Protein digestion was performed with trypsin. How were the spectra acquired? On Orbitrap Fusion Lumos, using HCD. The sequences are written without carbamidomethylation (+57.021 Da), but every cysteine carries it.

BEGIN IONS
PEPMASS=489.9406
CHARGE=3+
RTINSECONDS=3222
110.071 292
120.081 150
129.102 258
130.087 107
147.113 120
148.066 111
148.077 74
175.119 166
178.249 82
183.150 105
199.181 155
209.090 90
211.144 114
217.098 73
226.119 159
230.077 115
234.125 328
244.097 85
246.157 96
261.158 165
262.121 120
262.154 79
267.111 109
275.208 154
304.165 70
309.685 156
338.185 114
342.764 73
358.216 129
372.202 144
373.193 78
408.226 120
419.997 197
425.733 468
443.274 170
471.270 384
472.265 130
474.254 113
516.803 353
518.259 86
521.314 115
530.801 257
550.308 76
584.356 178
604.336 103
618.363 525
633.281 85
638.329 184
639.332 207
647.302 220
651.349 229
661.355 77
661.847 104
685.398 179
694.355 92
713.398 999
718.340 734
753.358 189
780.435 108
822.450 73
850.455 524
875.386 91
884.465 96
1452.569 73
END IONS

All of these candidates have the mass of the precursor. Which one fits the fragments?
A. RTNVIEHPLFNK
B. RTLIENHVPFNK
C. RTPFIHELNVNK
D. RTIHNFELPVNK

A

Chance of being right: 99%
Peak assignments: 147.11 [y1], 261.16 [y2], 408.23 [y3], 521.31 [y4], 618.36 [y5], 309.69 [y5^2], 884.47 [y7], 372.20 [b3], 471.27 [b4], 584.36 [b5], 713.40 [b6], 850.46 [b7], 425.73 [b7^2], 474.25 [b8^2], 530.80 [b9^2], 604.34 [b10^2], 661.36 [b11^2], 129.10 [y1-18], 130.09 [y1-17], 443.27 [a4], 685.40 [a6], 183.15 [internal PL-28], 211.14 [internal PL], 234.13 [internal FN-28], 262.12 [internal FN], 267.11 [internal EH], 358.22 [internal PLF], 110.07 [H immonium], 120.08 [F immonium]